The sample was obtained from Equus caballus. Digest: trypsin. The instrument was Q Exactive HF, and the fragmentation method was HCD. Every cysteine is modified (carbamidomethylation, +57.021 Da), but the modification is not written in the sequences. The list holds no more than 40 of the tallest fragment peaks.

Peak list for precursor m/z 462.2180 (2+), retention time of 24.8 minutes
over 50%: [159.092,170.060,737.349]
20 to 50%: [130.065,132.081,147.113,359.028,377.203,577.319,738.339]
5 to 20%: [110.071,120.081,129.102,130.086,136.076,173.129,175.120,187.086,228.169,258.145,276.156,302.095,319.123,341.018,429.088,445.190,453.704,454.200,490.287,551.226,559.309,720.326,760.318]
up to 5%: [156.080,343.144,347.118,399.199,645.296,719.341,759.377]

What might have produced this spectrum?
1) WCSLTEK [high]

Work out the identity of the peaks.
129.10 is y1-H2O | 130.09 is y1-NH3 | 147.11 is y1 | 159.09 is immonium W | 258.15 is y2-H2O | 276.16 is y2 | 319.12 is a2 | 347.12 is b2 | 377.20 is y3 | 453.70 is precursor-NH3++ | 490.29 is y4 | 559.31 is y5-H2O | 577.32 is y5 | 719.34 is y6-H2O | 720.33 is y6-NH3 | 737.35 is y6

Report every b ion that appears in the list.
b2.

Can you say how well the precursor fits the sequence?
That is an error of -0.4 ppm, since the calculated m/z is 462.2182.

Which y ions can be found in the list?
y1, y2, y3, y4, y5 and y6.